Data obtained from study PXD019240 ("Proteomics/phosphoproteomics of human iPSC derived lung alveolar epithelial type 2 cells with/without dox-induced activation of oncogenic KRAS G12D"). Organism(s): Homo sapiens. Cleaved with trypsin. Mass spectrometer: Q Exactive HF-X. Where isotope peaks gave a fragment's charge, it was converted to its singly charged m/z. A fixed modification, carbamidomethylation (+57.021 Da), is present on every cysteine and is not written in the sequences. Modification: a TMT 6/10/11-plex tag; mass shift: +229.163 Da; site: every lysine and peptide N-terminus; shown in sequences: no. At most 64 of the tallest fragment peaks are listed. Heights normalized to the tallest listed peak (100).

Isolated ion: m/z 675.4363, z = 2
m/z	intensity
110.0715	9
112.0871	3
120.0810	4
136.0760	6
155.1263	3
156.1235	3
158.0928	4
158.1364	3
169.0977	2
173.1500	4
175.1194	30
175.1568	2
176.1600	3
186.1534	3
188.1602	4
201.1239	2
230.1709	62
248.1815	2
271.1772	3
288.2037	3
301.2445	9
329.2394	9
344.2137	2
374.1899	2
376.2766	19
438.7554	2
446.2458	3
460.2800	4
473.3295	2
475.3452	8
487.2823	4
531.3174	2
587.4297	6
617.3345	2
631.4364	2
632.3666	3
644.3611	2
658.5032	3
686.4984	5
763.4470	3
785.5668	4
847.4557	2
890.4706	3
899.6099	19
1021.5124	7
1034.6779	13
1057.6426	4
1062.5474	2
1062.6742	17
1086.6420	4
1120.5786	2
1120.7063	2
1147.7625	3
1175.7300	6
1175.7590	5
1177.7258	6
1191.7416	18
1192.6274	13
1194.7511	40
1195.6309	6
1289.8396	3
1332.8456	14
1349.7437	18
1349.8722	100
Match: KVVNYIR (firm)
Mods: only the fixed ones | Error: -1.2 ppm | Cleavages seen: 6 of 6 | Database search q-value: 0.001 | Source protein: TELO2-interacting protein 2 (TTI2, Q6NXR4) | Species: Homo sapiens | Measured neutral mass: 1348.858 Da | Residues the ladder does not order: none
Fragment annotation: 112.0871 is immonium R-NH3; 136.0760 is immonium Y; 158.0928 is y1-NH3; 175.1194 is y1; 230.1709 is intact tag; 271.1772 is y2-NH3; 288.2037 is y2; 587.4297 is b1; 658.5032 is a2; 686.4984 is b2; 763.4470 is y6; 785.5668 is b3; 899.6099 is b4; 1034.6779 is a5; 1062.6742 is b5; 1147.7625 is a6; 1175.7590 is b6; 1349.8722 is prec